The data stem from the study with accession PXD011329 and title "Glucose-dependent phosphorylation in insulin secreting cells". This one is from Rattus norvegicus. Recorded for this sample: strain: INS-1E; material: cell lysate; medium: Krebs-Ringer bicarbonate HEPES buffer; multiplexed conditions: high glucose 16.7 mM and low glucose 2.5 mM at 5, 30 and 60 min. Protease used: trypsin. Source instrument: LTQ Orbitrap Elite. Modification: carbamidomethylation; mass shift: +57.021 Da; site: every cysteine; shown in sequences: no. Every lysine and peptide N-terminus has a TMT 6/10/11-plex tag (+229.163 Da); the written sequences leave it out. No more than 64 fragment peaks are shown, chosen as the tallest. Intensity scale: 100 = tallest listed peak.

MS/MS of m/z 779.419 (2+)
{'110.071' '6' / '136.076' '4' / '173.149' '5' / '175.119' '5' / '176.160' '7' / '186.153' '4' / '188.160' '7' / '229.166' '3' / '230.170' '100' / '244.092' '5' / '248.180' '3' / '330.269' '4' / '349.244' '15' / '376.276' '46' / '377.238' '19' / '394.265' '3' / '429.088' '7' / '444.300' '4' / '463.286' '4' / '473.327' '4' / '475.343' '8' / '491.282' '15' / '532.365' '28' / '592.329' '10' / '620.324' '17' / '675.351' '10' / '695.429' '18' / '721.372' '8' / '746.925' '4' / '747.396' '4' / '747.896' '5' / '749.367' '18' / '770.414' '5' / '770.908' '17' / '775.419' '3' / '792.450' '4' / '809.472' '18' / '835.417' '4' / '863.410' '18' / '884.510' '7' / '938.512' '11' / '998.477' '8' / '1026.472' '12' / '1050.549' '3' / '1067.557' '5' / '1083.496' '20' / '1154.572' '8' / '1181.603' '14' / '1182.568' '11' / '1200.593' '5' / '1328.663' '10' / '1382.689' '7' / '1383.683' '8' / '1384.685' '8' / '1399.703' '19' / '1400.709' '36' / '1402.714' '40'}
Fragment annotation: 376.276 -> y_1 +K; 475.343 -> y_2 +V; 532.365 -> y_3 +G; 695.429 -> y_4 +Y; 809.472 -> y_5 +N; 938.512 -> y_6 +E; 1067.557 -> y_7 +E; 1181.603 -> y_8 +N; 377.238 -> b_1 +F; 491.282 -> b_2 +N; 620.324 -> b_3 +E; 749.367 -> b_4 +E; 863.410 -> b_5 +N; 1026.472 -> b_6 +Y; 1083.496 -> b_7 +G; 1182.568 -> b_8 +V; 792.450 -> y_5-NH3; 349.244 -> a_1; 463.286 -> a_2; 592.329 -> a_3; 721.372 -> a_4; 835.417 -> a_5; 998.477 -> a_6; 1154.572 -> a_8; 770.414 -> p-H2O++; 770.908 -> p-NH3++; 244.092 -> internal NE; 136.076 -> imm(Y); 230.170 -> cleaved tag
Interpretation: FNEENYGVK (confidence 99%)
Modified residues: only the fixed ones
Backbone bonds with an ion: 8 of 8